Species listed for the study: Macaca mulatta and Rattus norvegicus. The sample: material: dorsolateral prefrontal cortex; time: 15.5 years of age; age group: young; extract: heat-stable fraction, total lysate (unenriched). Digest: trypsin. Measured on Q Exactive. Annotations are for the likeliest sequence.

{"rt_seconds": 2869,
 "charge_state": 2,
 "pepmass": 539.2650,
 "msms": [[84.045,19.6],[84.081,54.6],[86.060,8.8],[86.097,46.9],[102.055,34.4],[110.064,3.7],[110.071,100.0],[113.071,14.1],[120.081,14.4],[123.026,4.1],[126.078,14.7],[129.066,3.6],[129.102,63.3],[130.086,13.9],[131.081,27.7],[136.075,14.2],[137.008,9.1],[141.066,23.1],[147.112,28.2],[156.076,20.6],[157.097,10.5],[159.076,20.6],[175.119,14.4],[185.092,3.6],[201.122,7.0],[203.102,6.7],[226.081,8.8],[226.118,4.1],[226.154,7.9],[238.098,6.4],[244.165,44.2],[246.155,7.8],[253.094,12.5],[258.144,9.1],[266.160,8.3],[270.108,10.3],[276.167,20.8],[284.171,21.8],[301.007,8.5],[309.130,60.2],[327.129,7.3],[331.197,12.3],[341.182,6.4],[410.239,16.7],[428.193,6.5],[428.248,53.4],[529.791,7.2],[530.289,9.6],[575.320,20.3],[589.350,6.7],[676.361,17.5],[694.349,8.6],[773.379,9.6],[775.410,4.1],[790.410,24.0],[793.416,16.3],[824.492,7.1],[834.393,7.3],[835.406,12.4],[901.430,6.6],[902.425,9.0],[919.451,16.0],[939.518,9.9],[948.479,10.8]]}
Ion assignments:
147.11 y1
244.17 y2
331.20 y3
428.25 y4
575.32 y5
676.36 y6
790.41 y7
919.45 y8
159.08 b2
129.10 y1-H2O
130.09 y1-NH3
226.15 y2-H2O
410.24 y4-H2O
773.38 y7-NH3
902.43 y8-NH3
141.07 b2-H2O
270.11 b3-H2O
131.08 a2
84.05 immonium E-H2O
84.08 immonium K-NH3
102.06 immonium E
120.08 immonium F
Suggested sequence: GTENTFPSPK
Posterior probability: 99%
Elemental formula: C47H72N12O17
Precursor mass error: +1.5 ppm
Matched intensity: 48%
Bonds covered: 8 of 9
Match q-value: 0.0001
Observed mass: 1076.515 Da